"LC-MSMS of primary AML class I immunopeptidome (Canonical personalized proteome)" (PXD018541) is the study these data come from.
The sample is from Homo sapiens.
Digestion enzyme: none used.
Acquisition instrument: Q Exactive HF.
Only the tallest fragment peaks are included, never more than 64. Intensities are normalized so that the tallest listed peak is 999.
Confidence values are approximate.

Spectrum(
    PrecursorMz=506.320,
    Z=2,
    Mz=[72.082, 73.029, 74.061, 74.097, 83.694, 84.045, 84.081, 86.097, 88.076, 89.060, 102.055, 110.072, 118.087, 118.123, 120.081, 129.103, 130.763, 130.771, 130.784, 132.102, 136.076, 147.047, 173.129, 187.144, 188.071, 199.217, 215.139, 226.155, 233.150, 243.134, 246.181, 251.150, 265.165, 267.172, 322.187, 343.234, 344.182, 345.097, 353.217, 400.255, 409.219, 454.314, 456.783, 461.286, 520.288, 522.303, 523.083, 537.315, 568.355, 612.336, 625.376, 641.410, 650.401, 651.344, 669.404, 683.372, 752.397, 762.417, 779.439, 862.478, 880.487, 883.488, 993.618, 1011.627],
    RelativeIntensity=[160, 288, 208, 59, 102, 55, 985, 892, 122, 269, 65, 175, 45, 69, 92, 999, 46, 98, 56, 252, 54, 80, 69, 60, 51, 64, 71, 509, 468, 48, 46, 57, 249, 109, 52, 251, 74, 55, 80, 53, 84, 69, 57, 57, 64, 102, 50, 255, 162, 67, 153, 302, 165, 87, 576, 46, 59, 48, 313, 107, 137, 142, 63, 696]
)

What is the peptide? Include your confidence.
1) TLKGHTKKV (99%)

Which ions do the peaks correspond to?
imm(K-NH3) at 84.081, imm(L/I) at 86.097, parent at 1011.627, y6 at 669.404, b5 at 537.315, b3 at 343.234, a1 at 74.061, imm(H) at 110.072, imm(V) at 72.082, b2 at 215.139, b5-NH3 at 520.288, a2 at 187.144, b4 at 400.255, y2 at 246.181, y1 at 118.087

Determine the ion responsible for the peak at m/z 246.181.
The ion y2 accounts for m/z 246.181: the last 2 residues (KV), charge 1+.

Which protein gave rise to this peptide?
Pre-mRNA-processing factor 19 (PRPF19, Q9UMS4), residues 259 to 267.